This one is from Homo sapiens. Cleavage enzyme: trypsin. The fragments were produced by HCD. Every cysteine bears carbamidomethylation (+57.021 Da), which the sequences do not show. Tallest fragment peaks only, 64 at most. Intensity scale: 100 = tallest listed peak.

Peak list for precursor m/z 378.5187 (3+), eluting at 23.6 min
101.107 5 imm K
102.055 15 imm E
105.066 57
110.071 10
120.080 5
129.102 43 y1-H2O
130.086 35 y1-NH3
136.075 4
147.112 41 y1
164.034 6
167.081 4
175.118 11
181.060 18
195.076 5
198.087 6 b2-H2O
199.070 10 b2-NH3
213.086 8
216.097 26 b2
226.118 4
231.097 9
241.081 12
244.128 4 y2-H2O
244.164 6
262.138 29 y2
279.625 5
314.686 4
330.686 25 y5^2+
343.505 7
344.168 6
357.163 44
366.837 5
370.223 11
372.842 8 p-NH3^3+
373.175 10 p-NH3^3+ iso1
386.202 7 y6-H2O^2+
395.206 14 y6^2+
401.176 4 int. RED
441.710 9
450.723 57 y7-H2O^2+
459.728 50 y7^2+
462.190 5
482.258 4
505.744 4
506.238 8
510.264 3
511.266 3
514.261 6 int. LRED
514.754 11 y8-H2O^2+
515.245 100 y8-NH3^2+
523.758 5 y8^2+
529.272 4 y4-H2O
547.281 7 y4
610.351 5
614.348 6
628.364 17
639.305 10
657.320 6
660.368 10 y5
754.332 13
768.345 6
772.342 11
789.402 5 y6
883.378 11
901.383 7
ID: SQEELREDK
Estimated probability: 0.99
PTMs: none; Precursor mass error: -1.6 ppm; Share of listed intensity explained: 59%; Protein: Afadin (AFDN, P55196); Precursor neutral mass: 1132.534 Da; Order not fixed by the main ion series: R6-E7